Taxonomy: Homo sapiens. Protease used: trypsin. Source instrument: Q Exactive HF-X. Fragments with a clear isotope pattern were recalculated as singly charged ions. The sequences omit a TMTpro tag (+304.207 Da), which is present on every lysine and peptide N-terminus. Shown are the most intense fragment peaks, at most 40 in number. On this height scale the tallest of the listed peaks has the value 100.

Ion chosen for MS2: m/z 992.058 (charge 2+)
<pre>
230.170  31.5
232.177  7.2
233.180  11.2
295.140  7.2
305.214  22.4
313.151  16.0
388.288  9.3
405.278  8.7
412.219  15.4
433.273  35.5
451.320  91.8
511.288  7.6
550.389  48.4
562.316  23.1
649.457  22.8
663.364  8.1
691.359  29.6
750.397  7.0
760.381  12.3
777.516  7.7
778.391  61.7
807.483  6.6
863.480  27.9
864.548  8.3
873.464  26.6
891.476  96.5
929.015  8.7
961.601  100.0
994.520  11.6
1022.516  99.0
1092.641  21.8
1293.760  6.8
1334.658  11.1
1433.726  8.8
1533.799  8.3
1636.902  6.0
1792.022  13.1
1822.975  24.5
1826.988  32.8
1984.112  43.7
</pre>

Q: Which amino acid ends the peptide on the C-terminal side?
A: Lysine, written K.

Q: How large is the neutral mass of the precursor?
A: With 1.00728 as the proton mass, (m/z − 1.00728) × 2 = 1982.101 Da.

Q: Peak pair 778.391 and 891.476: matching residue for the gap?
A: Gap 113.085: leucine or isoleucine (L/I), residue mass 113.084.

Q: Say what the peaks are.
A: 451.32 y1 +K, 550.39 y2 +V, 649.46 y3 +V, 777.52 y4 +Q, 864.55 y5 +S, 961.60 y6 +P, 1092.64 y7 +M, 433.27 b1 +Q, 562.32 b2 +E, 691.36 b3 +E, 778.39 b4 +S, 891.48 b5 +L, 1022.52 b6 +M, 1334.66 b9 +PSQ, 1433.73 b10 +V, 760.38 b4-H2O, 873.46 b5-H2O, 405.28 a1, 663.36 a3, 750.40 a4, 863.48 a5, 994.52 a6, 295.14 internal PSQ-H2O, 313.15 internal PSQ, 412.22 internal PSQV, 511.29 internal PSQVV, 305.21 tag ion

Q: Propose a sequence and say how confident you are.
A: QEESLMPSQVVK - 99%

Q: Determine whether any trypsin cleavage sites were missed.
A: It has none.